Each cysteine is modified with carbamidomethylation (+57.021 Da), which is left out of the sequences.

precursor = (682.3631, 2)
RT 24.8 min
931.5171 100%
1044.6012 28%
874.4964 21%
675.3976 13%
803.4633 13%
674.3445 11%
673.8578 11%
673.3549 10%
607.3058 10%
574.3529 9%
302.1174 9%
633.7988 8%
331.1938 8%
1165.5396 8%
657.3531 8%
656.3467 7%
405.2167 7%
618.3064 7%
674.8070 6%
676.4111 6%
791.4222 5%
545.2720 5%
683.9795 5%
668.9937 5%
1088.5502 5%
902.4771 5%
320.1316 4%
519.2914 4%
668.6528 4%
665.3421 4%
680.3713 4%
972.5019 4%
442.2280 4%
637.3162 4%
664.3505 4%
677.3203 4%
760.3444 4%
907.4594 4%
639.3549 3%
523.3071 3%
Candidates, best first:
1. STMIGAQTSIVQK	low
2. STMIGAQTSLVQK	low
Precursor neutral mass: 1362.712 Da
Assignments (top candidate): 302.1174 b3-H2O, 574.3529 y5, 673.3549 parent-H2O++, 673.8578 parent-NH3++, 675.3976 y6, 803.4633 y7, 874.4964 y8, 931.5171 y9, 1044.6012 y10

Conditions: Material from Flavobacterium sp. F52 was analysed. The sample: material: whole cells; medium: minimal A medium with glucose. Digested with trypsin. The instrument in this experiment was Orbitrap Fusion.